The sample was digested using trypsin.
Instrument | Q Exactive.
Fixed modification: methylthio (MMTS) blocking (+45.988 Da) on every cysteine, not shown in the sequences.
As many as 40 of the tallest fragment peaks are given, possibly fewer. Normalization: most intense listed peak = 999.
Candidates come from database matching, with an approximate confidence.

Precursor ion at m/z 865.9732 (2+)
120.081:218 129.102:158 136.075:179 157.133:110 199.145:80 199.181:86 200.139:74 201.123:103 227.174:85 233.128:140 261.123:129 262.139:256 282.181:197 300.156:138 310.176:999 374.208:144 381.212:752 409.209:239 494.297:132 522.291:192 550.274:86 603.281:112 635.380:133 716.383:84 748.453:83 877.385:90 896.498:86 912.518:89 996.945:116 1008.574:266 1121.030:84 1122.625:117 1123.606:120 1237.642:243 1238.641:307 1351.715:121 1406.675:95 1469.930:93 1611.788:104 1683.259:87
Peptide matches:
  [Gln->pyro-Glu]-QVVALDNPYILLFDK, 0.99
PTMs: cyclisation to pyroglutamate on the N-terminus | Formula: C83H127N17O23 | Calculated mass: 1729.9291 Da | Precursor mass error: +1.6 ppm | Explained intensity: 76%
Peak identities:
120.081	F immonium
129.102	y1-H2O
136.075	Y immonium
199.145	int. VV
199.181	int. IL-CO
227.174	int. IL
233.128	int. PY-CO
261.123	int. PY
262.139	y2
282.181	a3
300.156	int. ALD
310.176	b3
374.208	int. PYI
381.212	b4
409.209	y3
494.297	b5
522.291	y4
635.380	y5
748.453	y6
1008.574	y8
1122.625	y9
1237.642	y10
1238.641	y10 isotope